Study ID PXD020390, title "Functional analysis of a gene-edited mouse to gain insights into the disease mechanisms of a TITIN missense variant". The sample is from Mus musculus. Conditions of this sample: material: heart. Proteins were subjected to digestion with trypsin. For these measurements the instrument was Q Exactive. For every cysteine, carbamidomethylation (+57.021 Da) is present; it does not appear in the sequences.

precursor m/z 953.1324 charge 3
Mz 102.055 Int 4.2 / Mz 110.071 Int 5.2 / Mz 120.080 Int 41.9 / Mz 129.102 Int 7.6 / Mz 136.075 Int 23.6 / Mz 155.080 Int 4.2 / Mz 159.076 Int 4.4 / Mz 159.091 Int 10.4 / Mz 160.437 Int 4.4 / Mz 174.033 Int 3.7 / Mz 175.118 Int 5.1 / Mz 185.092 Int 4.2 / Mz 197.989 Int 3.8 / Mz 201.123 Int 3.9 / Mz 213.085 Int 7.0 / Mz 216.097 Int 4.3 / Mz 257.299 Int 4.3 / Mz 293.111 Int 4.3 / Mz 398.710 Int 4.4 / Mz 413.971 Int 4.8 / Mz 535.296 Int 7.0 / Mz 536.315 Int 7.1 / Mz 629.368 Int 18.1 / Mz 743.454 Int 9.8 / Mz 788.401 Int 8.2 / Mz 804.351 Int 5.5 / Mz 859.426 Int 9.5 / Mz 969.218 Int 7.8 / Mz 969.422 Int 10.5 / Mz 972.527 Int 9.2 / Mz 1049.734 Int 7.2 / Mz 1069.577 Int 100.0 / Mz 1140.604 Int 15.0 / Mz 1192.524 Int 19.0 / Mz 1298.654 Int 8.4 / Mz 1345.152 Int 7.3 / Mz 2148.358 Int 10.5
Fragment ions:
y1 175.12
y4 536.32
y6 788.40
y7 859.43
y8 972.53
y9 1069.58
y9^2 535.30
y10 1140.60
internal PD-28 185.09
internal SI 201.12
internal PD 213.09
internal NT 216.10
internal EY 293.11
imm. E 102.06
imm. H 110.07
imm. F 120.08
imm. Y 136.08
Top candidate: LPDFQDSIFEYFNTAPLAHDLTFR [strong, 90%]
Modifications: none; Formula: C134H189N31O39; Monoisotopic mass: 2856.3759 Da; Precursor error: -0.2 ppm; Matched intensity: 62%; Bond coverage: 7 of 23; Source protein: Serine/threonine-protein kinase MRCK beta (Cdc42bpb, Q7TT50); Position in protein: 944-967; Taxon: Mus musculus; Stretches of unproven order: L1-T14, H19-D20, L21-F23